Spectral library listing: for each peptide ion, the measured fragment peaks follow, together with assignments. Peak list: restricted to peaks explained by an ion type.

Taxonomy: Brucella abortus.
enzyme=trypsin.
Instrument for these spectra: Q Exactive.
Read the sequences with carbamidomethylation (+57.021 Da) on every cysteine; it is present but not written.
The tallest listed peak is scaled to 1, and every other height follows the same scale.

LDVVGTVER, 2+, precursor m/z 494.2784
171.149 / 0.149 = VV-CO internal
175.119 / 0.191 = y1
199.145 / 0.018 = VV internal
201.124 / 0.204 = a2
229.119 / 0.423 = b2
287.136 / 0.044 = y2-NH3
300.193 / 0.042 = a3
304.161 / 0.021 = y2
314.171 / 0.015 = DVV internal
328.187 / 0.201 = b3
357.214 / 0.013 = VVGT internal
386.205 / 0.017 = y3-NH3
403.231 / 0.026 = y3
504.278 / 0.073 = y4
543.290 / 0.057 = y5-H2O
544.276 / 0.051 = y5-NH3
561.300 / 1.000 = y5
642.360 / 0.023 = y6-H2O
660.368 / 0.681 = y6
759.437 / 0.414 = y7
874.464 / 0.284 = y8
Conf.: 99%